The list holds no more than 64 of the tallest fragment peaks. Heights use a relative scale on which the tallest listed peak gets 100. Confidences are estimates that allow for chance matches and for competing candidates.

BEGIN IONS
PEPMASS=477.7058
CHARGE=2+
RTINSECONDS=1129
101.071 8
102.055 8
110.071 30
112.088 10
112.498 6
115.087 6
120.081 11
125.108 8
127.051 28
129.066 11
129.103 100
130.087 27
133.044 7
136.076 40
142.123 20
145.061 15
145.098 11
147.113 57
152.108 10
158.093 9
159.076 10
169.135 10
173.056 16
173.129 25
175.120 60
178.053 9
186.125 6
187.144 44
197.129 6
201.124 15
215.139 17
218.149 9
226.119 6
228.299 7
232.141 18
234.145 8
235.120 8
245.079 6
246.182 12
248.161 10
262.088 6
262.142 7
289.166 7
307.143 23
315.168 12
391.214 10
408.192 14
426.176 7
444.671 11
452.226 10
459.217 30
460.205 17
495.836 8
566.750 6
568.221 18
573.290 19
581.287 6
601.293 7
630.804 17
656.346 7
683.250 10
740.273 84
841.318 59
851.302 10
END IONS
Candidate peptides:
- LTGDC(cam)TC(cam)K, firm, 99%
Modified residues: carbamidomethylation on C5 and carbamidomethylation on C7
Formula: C36H63N11O15S2
Theoretical neutral mass: 953.3947 Da
Mass error: +2.5 ppm
Backbone bonds with an ion: 7 of 7
Species: Bombyx mori
Precursor neutral mass: 953.397 Da
Residues the ladder does not order: none
Matched peaks:
129.103	y1-H2O
740.273	y6
841.318	y7
147.113	y1
187.144	a2
130.087	y1-NH3
307.143	y2
568.221	y4
215.139	b2
408.192	y3
683.250	y5
133.044	imm. C(cam)
197.129	b2-H2O

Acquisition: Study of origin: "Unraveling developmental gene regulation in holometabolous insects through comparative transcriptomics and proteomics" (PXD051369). Sample: Bombyx mori. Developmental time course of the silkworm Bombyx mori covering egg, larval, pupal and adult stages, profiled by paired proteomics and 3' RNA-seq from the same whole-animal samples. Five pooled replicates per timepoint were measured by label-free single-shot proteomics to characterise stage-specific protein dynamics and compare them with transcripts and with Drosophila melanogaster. Conditions of this sample: material: whole animal; time: pupa, day 3 post-pupation; stage: pupa. The protease here was trypsin. Fragmentation by HCD; spectra measured on Orbitrap Exploris 480.